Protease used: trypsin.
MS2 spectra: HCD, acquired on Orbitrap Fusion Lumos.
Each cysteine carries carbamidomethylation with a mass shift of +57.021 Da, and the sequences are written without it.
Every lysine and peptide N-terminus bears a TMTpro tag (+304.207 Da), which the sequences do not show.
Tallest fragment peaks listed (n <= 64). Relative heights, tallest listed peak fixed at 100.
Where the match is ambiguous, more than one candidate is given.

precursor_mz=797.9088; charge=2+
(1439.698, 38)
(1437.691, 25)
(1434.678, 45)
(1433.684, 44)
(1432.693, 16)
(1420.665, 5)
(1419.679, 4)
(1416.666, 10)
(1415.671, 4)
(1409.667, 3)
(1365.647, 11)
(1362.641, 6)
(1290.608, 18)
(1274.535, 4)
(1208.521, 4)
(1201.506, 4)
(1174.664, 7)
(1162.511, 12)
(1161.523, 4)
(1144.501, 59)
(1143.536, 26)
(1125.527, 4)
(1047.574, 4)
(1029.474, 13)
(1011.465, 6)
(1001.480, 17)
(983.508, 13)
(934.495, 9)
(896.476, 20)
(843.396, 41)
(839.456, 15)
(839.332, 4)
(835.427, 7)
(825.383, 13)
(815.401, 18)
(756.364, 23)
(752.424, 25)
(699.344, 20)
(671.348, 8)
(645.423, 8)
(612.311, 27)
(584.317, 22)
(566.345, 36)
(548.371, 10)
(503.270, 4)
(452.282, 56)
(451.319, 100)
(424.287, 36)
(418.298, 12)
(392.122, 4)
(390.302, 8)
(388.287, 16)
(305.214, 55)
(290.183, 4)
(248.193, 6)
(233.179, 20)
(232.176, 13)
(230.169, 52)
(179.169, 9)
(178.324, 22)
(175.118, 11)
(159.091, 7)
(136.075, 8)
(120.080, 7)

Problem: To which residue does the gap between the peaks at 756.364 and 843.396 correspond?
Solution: The gap amounts to 87.032; the matching residue is serine (S) at residue mass 87.032.

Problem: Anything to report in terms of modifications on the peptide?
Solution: The answer is no.

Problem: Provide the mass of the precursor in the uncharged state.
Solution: Applying (m/z − 1.00728) × 2 yields 1593.803 Da.

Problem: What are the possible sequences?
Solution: FCSGSWDK (0.99)

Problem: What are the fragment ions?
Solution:
m/z 120.080: immonium F
m/z 159.091: immonium W
m/z 305.214: tag ion
m/z 392.122: internal CSGS
m/z 424.287: a1
m/z 451.319: y1
m/z 452.282: b1
m/z 566.345: y2
m/z 584.317: a2
m/z 612.311: b2
m/z 671.348: a3
m/z 699.344: b3
m/z 752.424: y3
m/z 756.364: b4
m/z 815.401: a5
m/z 825.383: b5-H2O
m/z 839.456: y4
m/z 843.396: b5
m/z 896.476: y5
m/z 983.508: y6
m/z 1001.480: a6
m/z 1011.465: b6-H2O
m/z 1029.474: b6
m/z 1125.527: y7-H2O
m/z 1143.536: y7
m/z 1144.501: b7